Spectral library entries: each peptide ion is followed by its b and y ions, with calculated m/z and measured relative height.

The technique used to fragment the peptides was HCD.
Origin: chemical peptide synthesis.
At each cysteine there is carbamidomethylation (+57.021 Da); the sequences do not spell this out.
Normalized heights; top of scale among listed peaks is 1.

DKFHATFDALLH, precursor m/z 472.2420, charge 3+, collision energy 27
156.077 = 1.000 [y1]
191.626 = 0.004 [y3++]
227.145 = 0.013 [y4++]
244.129 = 0.038 [b2]
264.632 = 0.228 [b4++]
269.161 = 0.248 [y2]
284.658 = 0.020 [y5++]
300.150 = 0.215 [b5++]
350.674 = 0.210 [b6++]
358.192 = 0.072 [y6++]
382.245 = 0.094 [y3]
391.198 = 0.018 [b3]
408.716 = 0.032 [y7++]
424.208 = 0.083 [b7++]
444.235 = 0.010 [y8++]
453.282 = 0.198 [y4]
481.722 = 0.140 [b8++]
512.764 = 0.042 [y9++]
517.241 = 0.127 [b9++]
528.257 = 0.161 [b4]
568.309 = 0.245 [y5]
573.783 = 0.076 [b10++]
586.298 = 0.113 [y10++]
599.294 = 0.050 [b5]
630.325 = 0.016 [b11++]
650.346 = 0.010 [y11++]
700.341 = 0.037 [b6]
715.377 = 0.153 [y6]
816.425 = 0.070 [y7]
847.410 = 0.009 [b7]
887.462 = 0.037 [y8]
962.437 = 0.010 [b8]
1024.521 = 0.004 [y9]
1033.474 = 0.058 [b9]
1146.558 = 0.058 [b10]

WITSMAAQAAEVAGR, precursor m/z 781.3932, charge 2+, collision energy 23
175.119 = 0.046 [y1]
232.140 = 0.219 [y2]
300.171 = 0.588 [b2]
303.178 = 0.308 [y3]
401.214 = 0.239 [y8++]
401.218 = 0.239 [b3]
402.246 = 0.233 [y4]
488.250 = 0.059 [b4]
531.289 = 0.217 [y5]
602.326 = 0.369 [y6]
619.291 = 0.152 [b5]
631.812 = 0.236 [y13++]
673.363 = 0.513 [y7]
688.354 = 0.050 [y14++]
690.328 = 0.171 [b6]
761.365 = 0.120 [b7]
801.421 = 0.441 [y8]
872.458 = 0.816 [y9]
889.424 = 0.112 [b8]
943.496 = 0.969 [y10]
960.461 = 0.167 [b9]
1031.498 = 0.109 [b10]
1074.536 = 0.219 [y11]
1160.541 = 0.088 [b11]
1161.568 = 0.445 [y12]
1259.609 = 0.045 [b12]
1262.616 = 1.000 [y13]

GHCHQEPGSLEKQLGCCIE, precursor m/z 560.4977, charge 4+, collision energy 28
148.060 = 1.000 [y1]
178.063 = 0.113 [b3++]
195.088 = 0.113 [b2]
246.592 = 0.030 [b4++]
261.145 = 0.137 [y2]
310.622 = 0.113 [b5++]
355.118 = 0.038 [b3]
375.143 = 0.459 [b6++]
421.175 = 0.049 [y3]
423.669 = 0.142 [b7++]
452.180 = 0.125 [b8++]
492.177 = 0.117 [b4]
495.696 = 0.293 [b9++]
496.893 = 0.081 [b13+++]
504.236 = 0.038 [y8++]
534.588 = 0.165 [b14+++]
552.238 = 0.295 [b10++]
553.595 = 0.269 [b15+++]
606.939 = 0.249 [b16+++]
616.759 = 0.265 [b11++]
620.236 = 0.078 [b5]
680.807 = 0.107 [b12++]
744.836 = 0.149 [b13++]
749.278 = 0.546 [b6]
801.378 = 0.135 [b14++]
829.889 = 0.203 [b15++]
903.353 = 0.034 [b8]
909.904 = 0.241 [b16++]
989.919 = 0.098 [b17++]
1232.511 = 0.047 [b11]

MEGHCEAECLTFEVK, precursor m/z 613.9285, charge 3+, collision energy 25
147.113 = 0.043 [y1]
246.181 = 0.064 [y2]
372.626 = 0.022 [b6++]
375.224 = 0.025 [y3]
408.144 = 0.087 [b7++]
448.731 = 0.093 [y7++]
455.171 = 0.025 [b4]
472.665 = 0.162 [b8++]
522.292 = 0.086 [y4]
552.681 = 0.097 [b9++]
613.292 = 1.000 [y10++]
623.340 = 0.315 [y5]
736.424 = 0.199 [y6]
790.348 = 0.114 [y13++]
815.281 = 0.134 [b7]
854.869 = 0.187 [y14++]
896.455 = 0.239 [y7]
944.324 = 0.164 [b8]
1025.497 = 0.093 [y8]
1104.354 = 0.088 [b9]

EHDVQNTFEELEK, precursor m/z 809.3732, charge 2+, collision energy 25
147.113 = 0.203 [y1]
267.109 = 0.870 [b2]
276.155 = 0.190 [y2]
382.136 = 0.466 [b3]
389.239 = 0.151 [y3]
481.204 = 0.381 [b4]
518.282 = 0.213 [y4]
609.263 = 0.184 [b5]
615.257 = 0.032 [b10++]
647.325 = 0.131 [y5]
671.799 = 0.017 [b11++]
723.306 = 0.071 [b6]
744.852 = 0.432 [y12++]
794.393 = 0.205 [y6]
824.353 = 0.063 [b7]
895.441 = 0.211 [y7]
971.422 = 0.044 [b8]
1009.484 = 0.544 [y8]
1100.464 = 0.104 [b9]
1137.542 = 0.780 [y9]
1229.507 = 0.138 [b10]
1236.611 = 0.368 [y10]
1342.591 = 0.089 [b11]
1351.638 = 1.000 [y11]
1471.634 = 0.099 [b12]

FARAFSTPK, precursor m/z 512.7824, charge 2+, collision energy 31
147.113 = 0.142 [y1]
219.113 = 0.029 [b2]
244.166 = 1.000 [y2]
340.679 = 0.004 [b6++]
345.213 = 0.038 [y3]
375.214 = 0.045 [b3]
391.203 = 0.005 [b7++]
403.730 = 0.005 [y7++]
432.245 = 0.017 [y4]
439.248 = 0.005 [y8++]
439.730 = 0.005 [b8++]
446.251 = 0.015 [b4]
579.314 = 0.010 [y5]
593.319 = 0.104 [b5]
650.351 = 0.043 [y6]
680.352 = 0.118 [b6]
781.399 = 0.828 [b7]
806.452 = 0.005 [y7]
877.489 = 0.004 [y8]
878.452 = 0.009 [b8]

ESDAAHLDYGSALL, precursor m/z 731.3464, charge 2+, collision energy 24
132.102 = 0.121 [y1]
217.082 = 0.022 [b2]
245.186 = 0.773 [y2]
316.223 = 0.057 [y3]
332.109 = 0.017 [b3]
403.146 = 0.010 [b4]
403.255 = 0.017 [y4]
460.277 = 0.022 [y5]
474.183 = 0.010 [b5]
501.712 = 0.008 [b9++]
530.223 = 0.055 [b10++]
573.739 = 0.302 [b11++]
609.257 = 0.657 [b12++]
611.242 = 0.044 [b6]
623.340 = 0.029 [y6]
665.799 = 0.266 [b13++]
724.326 = 0.055 [b7]
738.367 = 0.010 [y7]
839.353 = 0.103 [b8]
851.451 = 0.008 [y8]
988.510 = 0.013 [y9]
1002.416 = 0.096 [b9]
1059.438 = 0.061 [b10]
1146.470 = 0.133 [b11]
1217.507 = 1.000 [b12]
1245.611 = 0.010 [y12]
1330.591 = 0.130 [b13]

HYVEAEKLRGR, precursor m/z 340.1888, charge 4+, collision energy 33
175.119 = 0.761 [y1]
232.140 = 0.200 [y2]
251.166 = 0.206 [y4++]
301.130 = 1.000 [b2]
315.214 = 0.570 [y5++]
379.735 = 0.635 [y6++]
400.198 = 0.504 [b3]
415.254 = 0.713 [y7++]
479.775 = 0.264 [y8++]
529.241 = 0.150 [b4]

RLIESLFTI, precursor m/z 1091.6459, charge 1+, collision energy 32
270.192 = 0.149 [b2]
383.277 = 0.155 [b3]
512.319 = 1.000 [b4]
599.351 = 0.229 [b5]
712.435 = 0.127 [b6]
859.504 = 0.259 [b7]
960.551 = 0.373 [b8]

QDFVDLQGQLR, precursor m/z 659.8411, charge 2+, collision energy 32
175.119 = 0.122 [y1]
244.093 = 0.301 [b2]
288.203 = 0.062 [y2]
357.716 = 0.004 [y6++]
391.161 = 0.283 [b3]
416.262 = 0.031 [y3]
464.764 = 0.004 [y8++]
473.283 = 0.439 [y4]
490.230 = 0.017 [b4]
601.342 = 0.418 [y5]
605.257 = 0.016 [b5]
714.426 = 0.537 [y6]
718.341 = 0.007 [b6]
829.453 = 1.000 [y7]
928.521 = 0.343 [y8]
1075.589 = 0.294 [y9]
1190.616 = 0.082 [y10]

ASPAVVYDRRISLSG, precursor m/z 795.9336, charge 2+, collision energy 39
159.076 = 0.114 [b2]
163.071 = 0.199 [y2]
256.129 = 0.507 [b3]
276.155 = 0.048 [y3]
327.166 = 0.630 [b4]
394.741 = 1.000 [y7++]
426.235 = 0.260 [b5]
452.254 = 0.026 [y8++]
525.303 = 0.073 [b6]
533.786 = 0.062 [y9++]
558.301 = 0.093 [b10++]
583.320 = 0.073 [y10++]
614.844 = 0.025 [b11++]
632.373 = 0.168 [y6]
632.854 = 0.095 [y11++]
658.359 = 0.047 [b12++]
668.373 = 0.026 [y12++]
716.899 = 0.583 [y13++]
758.418 = 0.071 [b14++]
760.415 = 0.166 [y14++]
788.474 = 0.489 [y7]
903.501 = 0.036 [y8]
959.495 = 0.033 [b9]
1066.564 = 0.038 [y9]
1165.632 = 0.056 [y10]

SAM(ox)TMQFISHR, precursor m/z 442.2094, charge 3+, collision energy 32
159.076 = 0.287 [b2]
175.119 = 0.489 [y1]
312.178 = 0.196 [y2]
399.210 = 1.000 [y3]
512.294 = 0.500 [y4]
659.362 = 0.438 [y5]
787.421 = 0.495 [y6]

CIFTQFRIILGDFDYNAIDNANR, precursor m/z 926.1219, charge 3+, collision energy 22
175.119 = 0.107 [y1]
274.122 = 0.603 [b2]
289.162 = 0.215 [y2]
360.199 = 0.157 [y3]
421.190 = 0.215 [b3]
444.220 = 0.053 [y8++]
474.242 = 0.315 [y4]
477.237 = 0.100 [b7++]
522.238 = 0.091 [b4]
525.752 = 0.131 [y9++]
533.779 = 0.370 [b8++]
583.265 = 0.047 [y10++]
589.269 = 1.000 [y5]
590.321 = 0.494 [b9++]
646.863 = 0.392 [b10++]
650.297 = 0.098 [b5]
656.799 = 0.087 [y11++]
675.374 = 0.089 [b11++]
702.353 = 0.973 [y6]
714.313 = 0.035 [y12++]
732.887 = 0.406 [b12++]
742.824 = 0.183 [y13++]
773.390 = 0.625 [y7]
797.365 = 0.064 [b6]
799.366 = 0.312 [y14++]
806.421 = 0.152 [b13++]
855.908 = 0.121 [y15++]
863.935 = 0.421 [b14++]
887.433 = 0.879 [y8]
912.450 = 0.101 [y16++]
945.466 = 0.260 [b15++]
953.466 = 0.055 [b7]
990.500 = 0.096 [y17++]
1002.488 = 0.199 [b16++]
1038.006 = 0.483 [b17++]
1050.496 = 0.414 [y9]
1064.035 = 0.155 [y18++]
1066.550 = 0.223 [b8]
1094.548 = 0.097 [b18++]
1128.064 = 0.043 [y19++]
1152.062 = 0.073 [b19++]
1165.523 = 0.406 [y10]
1178.588 = 0.203 [y20++]
1179.634 = 0.571 [b9]
1209.083 = 0.029 [b20++]
1244.602 = 0.193 [b21++]
1252.122 = 0.495 [y21++]
1292.718 = 0.321 [b10]
1312.592 = 0.200 [y11]
1349.740 = 0.060 [b11]
1427.619 = 0.103 [y12]
1464.767 = 0.125 [b12]
1484.640 = 0.342 [y13]
1597.724 = 0.165 [y14]
1726.862 = 0.055 [b14]